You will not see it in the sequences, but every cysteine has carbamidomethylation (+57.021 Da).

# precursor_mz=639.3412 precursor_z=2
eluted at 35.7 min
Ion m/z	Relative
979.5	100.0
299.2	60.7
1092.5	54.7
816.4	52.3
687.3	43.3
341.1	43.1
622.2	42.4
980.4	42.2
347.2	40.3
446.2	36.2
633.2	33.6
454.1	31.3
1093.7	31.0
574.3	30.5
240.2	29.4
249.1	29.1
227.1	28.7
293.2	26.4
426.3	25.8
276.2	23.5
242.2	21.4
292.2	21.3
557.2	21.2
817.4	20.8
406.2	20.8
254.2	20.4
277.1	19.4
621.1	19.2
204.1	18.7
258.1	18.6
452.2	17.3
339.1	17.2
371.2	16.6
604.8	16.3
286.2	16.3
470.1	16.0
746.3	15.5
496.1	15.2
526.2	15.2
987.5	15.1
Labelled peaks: [(258.1, "y2-H2O"), (276.2, "y2"), (299.2, "b3"), (347.2, "y3"), (446.2, "y4"), (557.2, "y5-NH3"), (574.3, "y5"), (687.3, "y6"), (816.4, "y7"), (817.4, "y7 isotope"), (979.5, "y8"), (980.4, "y8 isotope"), (1092.5, "y9"), (1093.7, "y9 isotope")]
Proposed sequence: GQLYELQVAEK
Estimated confidence: secure, 99%
Alternative assignments: none
Modifications: none
Molecular formula: C57H92N14O19
Matched intensity: 49%
Backbone bonds with an ion: 8 of 10
Protein: Chromosome partition protein Smc (smc, P51834)

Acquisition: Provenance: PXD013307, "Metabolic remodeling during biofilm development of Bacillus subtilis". Sample: Bacillus subtilis subsp. subtilis NCIB 3610 = ATCC 6051 = DSM 10. Experimental condition: strain: NCIB 3610; material: pellicle biofilm cells; time: 32 h. Digestion of the proteins employed trypsin. Peptides were fragmented with HCD. Fragment masses are of low resolution, good to about 0.5 m/z.